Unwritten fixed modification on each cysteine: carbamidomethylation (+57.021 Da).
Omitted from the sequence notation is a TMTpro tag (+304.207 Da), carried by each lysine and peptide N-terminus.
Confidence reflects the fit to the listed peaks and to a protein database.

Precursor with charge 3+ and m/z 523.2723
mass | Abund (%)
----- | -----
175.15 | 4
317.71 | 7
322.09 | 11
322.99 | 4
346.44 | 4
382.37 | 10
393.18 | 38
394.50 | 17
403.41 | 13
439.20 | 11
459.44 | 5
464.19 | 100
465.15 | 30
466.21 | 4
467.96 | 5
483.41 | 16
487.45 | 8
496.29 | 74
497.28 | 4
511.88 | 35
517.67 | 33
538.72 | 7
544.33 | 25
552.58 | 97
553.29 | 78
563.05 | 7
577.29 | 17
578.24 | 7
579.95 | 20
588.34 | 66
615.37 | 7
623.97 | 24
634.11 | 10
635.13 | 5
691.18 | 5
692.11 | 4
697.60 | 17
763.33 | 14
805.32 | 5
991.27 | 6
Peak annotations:
175.15	y1
322.09	y2
393.18	y3
464.19	y4
577.29	y5
346.44	y6²⁺
805.32	y7
403.41	y7²⁺
467.96	y8²⁺
317.71	b3²⁺
763.33	b4
382.37	b4²⁺
439.20	b5²⁺
991.27	b6
496.29	b6²⁺
552.58	b7²⁺
588.34	b8²⁺
623.97	b9²⁺
697.60	b10²⁺
487.45	b6-H2O²⁺
465.15	y4+i
578.24	y5+i
Leading candidate: EEAENNLAAFR
Match confidence: high
Mods: only the fixed ones | Error: -0.8 ppm | Matched intensity: 66% | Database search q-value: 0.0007 | Source protein: Desmin (DES, P17661) | Position in protein: 202-212 | Species: Homo sapiens

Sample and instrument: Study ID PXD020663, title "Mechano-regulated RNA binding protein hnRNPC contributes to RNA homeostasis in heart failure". Sampled organism(s): Homo sapiens. Proteins were proteolysed with trypsin. Spectra were recorded on Orbitrap Fusion Lumos using CID fragmentation. Fragment m/z values are accurate only to about 0.5.